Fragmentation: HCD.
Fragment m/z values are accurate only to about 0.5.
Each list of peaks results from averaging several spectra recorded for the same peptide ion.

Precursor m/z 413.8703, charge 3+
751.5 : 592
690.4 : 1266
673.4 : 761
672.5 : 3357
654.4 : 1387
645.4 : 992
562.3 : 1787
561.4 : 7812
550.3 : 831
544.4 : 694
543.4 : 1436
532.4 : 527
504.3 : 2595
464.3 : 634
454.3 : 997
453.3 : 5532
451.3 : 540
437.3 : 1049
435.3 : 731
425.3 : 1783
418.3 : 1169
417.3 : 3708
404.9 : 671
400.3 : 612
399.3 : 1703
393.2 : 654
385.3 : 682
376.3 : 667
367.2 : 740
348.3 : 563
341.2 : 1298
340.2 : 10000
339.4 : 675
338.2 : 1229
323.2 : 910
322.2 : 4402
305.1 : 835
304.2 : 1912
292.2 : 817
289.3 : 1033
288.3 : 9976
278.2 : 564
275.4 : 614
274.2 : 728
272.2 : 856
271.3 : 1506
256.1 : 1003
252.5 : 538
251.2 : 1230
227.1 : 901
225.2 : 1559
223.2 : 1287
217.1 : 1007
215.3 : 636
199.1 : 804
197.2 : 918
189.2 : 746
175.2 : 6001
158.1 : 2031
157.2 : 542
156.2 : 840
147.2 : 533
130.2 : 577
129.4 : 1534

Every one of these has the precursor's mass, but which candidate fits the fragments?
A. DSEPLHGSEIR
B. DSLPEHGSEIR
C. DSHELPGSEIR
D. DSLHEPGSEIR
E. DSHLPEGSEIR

Candidate E. Count of matched b and y ions: 9 for A, 8 for B, 8 for C, 10 for D and 12 for E.

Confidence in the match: 0.99
Interpreted peaks:
m/z 158.1: y1-NH3
m/z 175.2: y1
m/z 227.1: b4++
m/z 271.3: y2-NH3
m/z 288.3: y2
m/z 322.2: b3-H2O
m/z 340.2: b3 or b6++
m/z 385.3: y7-H2O++
m/z 399.3: y3-H2O
m/z 417.3: y3
m/z 418.3: y3 M+1
m/z 425.3: a4
m/z 435.3: b4-H2O
m/z 453.3: b4
m/z 454.3: b4 M+1
m/z 504.3: y4
m/z 532.4: b5-H2O
m/z 543.4: y5-H2O
m/z 544.4: y5-H2O M+1
m/z 550.3: b5
m/z 561.4: y5
m/z 562.3: y5 M+1
m/z 690.4: y6